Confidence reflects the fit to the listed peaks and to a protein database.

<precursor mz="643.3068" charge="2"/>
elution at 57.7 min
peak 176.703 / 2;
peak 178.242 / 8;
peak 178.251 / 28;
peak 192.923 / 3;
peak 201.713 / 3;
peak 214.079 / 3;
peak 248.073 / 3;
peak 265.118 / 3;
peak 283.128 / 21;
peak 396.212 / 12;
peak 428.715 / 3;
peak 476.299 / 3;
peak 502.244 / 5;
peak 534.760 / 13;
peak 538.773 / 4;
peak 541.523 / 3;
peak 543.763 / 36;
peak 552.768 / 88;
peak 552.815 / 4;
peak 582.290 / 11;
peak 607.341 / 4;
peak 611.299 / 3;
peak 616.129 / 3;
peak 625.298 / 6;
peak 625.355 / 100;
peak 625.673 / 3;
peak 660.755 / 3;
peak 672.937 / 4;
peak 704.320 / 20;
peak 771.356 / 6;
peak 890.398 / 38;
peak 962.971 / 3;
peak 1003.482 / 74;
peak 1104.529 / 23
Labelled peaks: y_2-H2O at 265.12; y_2 at 283.13; y_3 at 396.21; b_8++ at 502.24; b_9-H2O++ at 543.76; b_9++ at 552.77; y_4 at 582.29; b_6 at 704.32; b_7 at 890.40; b_8 at 1003.48; b_9 at 1104.53
Sequences that fit:
1) RETESTWLTY 90%
PTMs: none | Calculated mass: 1284.5986 Da | Error: +0.3 ppm | Share of listed intensity explained: 61% | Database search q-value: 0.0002 | From protein: Brain and acute leukemia cytoplasmic protein (BAALC, Q8WXS3) | Position in protein: 21-30

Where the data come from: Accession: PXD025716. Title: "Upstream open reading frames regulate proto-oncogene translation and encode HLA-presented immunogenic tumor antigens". The sample derives from Homo sapiens. Sample conditions: material: CD34-enriched hematopoietic progenitor cells from mobilized blood; clinical group: benign (no hematological malignancy); extract: HLA class I peptides (W6/32 immunoaffinity); method: nano-LC-MS/MS, Orbitrap Fusion Lumos, CID, positive. Protease treatment was omitted before the peptides were measured. Fragment ions were generated by CID.